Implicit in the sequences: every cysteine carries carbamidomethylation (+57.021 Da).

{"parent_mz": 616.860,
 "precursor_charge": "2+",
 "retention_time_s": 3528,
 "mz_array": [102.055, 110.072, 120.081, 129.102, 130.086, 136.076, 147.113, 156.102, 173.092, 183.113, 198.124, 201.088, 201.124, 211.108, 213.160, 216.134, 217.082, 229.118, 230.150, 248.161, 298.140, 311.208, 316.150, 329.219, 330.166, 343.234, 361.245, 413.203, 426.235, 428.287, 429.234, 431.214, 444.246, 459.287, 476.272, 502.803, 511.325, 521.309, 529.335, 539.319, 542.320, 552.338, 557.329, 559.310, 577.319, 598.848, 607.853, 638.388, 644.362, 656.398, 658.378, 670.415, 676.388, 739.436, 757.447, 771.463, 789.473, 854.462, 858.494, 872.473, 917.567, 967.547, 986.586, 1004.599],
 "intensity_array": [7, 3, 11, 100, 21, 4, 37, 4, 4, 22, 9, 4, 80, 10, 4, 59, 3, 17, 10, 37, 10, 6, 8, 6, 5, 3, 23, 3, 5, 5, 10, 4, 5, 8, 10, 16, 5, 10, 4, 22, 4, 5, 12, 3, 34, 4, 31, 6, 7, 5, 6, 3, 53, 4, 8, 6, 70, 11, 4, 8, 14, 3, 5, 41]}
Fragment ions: 147.113 y1, 577.319 y5, 676.388 y6, 917.567 y8, 459.287 y8^2, 1004.599 y9, 502.803 y9^2, 229.118 b2, 316.150 b3, 429.234 b4, 557.329 b5, 656.398 b6, 129.102 y1-18, 130.086 y1-17, 216.134 y2-18, 329.219 y3-18, 559.310 y5-18, 658.378 y6-18, 986.586 y9-18, 211.108 b2-18, 298.140 b3-18, 539.319 b5-18, 638.388 b6-18, 201.124 a2, 529.335 a5, 607.853 p-18^2, 330.166 internal VET, 428.287 internal SLKV, 431.214 internal ETLS, 102.055 imm(E)
Suggested sequence: DLSLKVETLSK (70%); alternatively DLSLKVTELSK (30%)
Two adjacent residues could be the other way round.

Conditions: The peptides result from digestion with trypsin. Run on Q Exactive HF-X.